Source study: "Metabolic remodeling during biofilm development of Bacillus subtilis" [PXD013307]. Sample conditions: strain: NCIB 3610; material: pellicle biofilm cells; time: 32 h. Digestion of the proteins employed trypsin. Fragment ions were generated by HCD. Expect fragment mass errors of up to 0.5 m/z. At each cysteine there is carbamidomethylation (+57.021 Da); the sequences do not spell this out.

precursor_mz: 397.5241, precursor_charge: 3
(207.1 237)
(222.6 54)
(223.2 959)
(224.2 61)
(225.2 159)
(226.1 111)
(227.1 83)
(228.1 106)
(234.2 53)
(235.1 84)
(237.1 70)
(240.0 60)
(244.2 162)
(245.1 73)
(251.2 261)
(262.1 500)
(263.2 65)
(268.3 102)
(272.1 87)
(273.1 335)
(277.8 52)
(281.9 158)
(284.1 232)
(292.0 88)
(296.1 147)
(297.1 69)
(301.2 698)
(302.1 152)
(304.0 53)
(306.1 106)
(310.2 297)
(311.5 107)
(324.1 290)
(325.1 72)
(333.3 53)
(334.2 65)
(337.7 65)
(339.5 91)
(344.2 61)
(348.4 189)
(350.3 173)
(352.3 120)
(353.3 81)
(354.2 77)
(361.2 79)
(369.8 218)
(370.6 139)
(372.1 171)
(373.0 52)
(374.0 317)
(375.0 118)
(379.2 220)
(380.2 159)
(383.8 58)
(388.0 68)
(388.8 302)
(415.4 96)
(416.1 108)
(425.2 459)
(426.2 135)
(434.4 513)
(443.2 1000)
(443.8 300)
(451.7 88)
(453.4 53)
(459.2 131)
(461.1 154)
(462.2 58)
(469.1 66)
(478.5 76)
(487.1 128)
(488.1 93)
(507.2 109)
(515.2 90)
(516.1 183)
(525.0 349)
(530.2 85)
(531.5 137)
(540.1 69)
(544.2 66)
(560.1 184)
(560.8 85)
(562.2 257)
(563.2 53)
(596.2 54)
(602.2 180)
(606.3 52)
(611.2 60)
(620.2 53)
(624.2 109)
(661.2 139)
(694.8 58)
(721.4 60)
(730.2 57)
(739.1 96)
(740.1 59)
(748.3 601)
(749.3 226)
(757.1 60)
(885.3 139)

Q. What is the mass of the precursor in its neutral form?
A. M = (m/z − 1.00728) × 3 = 1189.550 Da.

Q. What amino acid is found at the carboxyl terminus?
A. Lysine (K).

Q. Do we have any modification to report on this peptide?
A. None to report.

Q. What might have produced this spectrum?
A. AAYHSVHYDK [0.99]

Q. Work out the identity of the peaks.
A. [(262.1, "y2"), (306.1, "b3"), (383.8, "b7++"), (425.2, "y3"), (426.2, "y3 M+1"), (443.2, "b4 or y7++"), (525.0, "y8++"), (530.2, "b5"), (544.2, "y4-H2O"), (562.2, "y4"), (563.2, "y4 M+1"), (611.2, "b6-H2O"), (748.3, "y6"), (749.3, "y6 M+1"), (885.3, "y7")]